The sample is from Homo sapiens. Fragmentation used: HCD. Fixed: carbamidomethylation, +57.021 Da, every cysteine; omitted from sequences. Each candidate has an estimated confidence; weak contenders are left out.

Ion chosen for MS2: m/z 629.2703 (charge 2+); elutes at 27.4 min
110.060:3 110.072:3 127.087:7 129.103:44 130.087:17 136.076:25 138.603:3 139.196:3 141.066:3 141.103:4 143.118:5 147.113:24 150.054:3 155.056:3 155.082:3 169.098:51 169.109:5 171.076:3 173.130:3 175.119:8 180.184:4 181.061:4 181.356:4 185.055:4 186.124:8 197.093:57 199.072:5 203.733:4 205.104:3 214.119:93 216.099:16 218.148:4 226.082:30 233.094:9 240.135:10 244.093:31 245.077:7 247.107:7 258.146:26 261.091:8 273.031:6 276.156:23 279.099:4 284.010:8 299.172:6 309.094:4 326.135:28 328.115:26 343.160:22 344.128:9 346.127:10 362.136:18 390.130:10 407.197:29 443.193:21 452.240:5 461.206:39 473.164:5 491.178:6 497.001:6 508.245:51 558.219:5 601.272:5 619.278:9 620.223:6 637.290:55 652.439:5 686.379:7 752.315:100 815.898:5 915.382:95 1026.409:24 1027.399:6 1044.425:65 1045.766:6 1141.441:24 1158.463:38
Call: VNEYDETMEK
Conf.: confident, 99%
Theoretical neutral mass: 1256.5231 Da | Matched intensity: 77% | Cleavages seen: 9 of 9 | Neutral mass: 1256.526 Da | Order not fixed by the main ion series: none
Identified fragments:
y6 752.315
y7 915.382
b2 214.119
y8 1044.425
b2-NH3 197.093
y5 637.290
y4 508.245
y1-H2O 129.103
y9 1158.463
int(NE) 244.093
int(NE-H2O) 226.082
y3 407.197
b3-NH3 326.135
int(DET-H2O) 328.115
y2-H2O 258.146
immonium Y 136.076
y9-NH3 1141.441
y8-H2O 1026.409
y1 147.113
y2 276.156
b3 343.160
int(ETM) 362.136
y1-NH3 130.087
int(NE-CO) 216.099
int(DET) 346.127
y5-H2O 619.278
int(ETM-H2O) 344.128
int(TM) 233.094
int(ME) 261.091
a2 186.124
int(DE) 245.077
y8-NH3 1027.399
int(YD) 279.099